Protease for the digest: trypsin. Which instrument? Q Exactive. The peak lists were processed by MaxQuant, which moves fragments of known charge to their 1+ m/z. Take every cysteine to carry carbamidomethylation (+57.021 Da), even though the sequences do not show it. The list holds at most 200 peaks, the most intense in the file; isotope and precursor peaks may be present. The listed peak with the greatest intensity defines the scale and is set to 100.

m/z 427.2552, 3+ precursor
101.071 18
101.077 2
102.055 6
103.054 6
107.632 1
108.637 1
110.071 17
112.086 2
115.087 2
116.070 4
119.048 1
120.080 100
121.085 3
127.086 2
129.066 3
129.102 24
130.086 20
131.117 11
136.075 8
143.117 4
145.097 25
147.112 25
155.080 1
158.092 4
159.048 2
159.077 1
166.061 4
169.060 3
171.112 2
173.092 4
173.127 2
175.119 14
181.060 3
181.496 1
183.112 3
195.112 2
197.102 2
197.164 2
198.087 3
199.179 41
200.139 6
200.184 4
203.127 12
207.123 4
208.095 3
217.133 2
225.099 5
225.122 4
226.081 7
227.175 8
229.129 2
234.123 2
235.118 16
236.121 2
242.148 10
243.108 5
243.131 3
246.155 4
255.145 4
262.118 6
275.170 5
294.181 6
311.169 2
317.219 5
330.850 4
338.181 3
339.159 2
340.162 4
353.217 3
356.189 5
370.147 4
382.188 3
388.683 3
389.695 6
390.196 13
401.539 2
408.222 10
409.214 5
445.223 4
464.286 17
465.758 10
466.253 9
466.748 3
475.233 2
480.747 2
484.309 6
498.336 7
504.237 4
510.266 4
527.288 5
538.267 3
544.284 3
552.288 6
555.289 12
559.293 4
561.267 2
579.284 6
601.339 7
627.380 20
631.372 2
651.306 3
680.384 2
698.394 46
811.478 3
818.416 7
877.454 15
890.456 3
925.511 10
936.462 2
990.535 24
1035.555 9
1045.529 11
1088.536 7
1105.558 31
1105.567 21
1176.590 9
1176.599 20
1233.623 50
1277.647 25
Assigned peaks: 101.071: imm Q, 110.071: imm H, 120.080: imm F, 121.085: imm F 13C, 129.102: y_1-18, 130.086: y_1-17, 147.112: y_1, 199.179: a_2, 200.184: a_2 13C, 227.175: b_2, 317.219: y_3, 356.189: LQN internal, 382.188: PHF internal, 464.286: y_4, 527.288: y_9^2, 552.288: PHFGI internal, 601.339: y_5, 698.394: y_6, 811.478: y_7, 925.511: y_8
Leading candidate: ILQNLPHFGIK - confident
Chemical formula: C61H98N16O14 | Calculated monoisotopic mass: 1278.7448 Da | Intensity explained: 36% | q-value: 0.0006 | Measured neutral mass: 1278.744 Da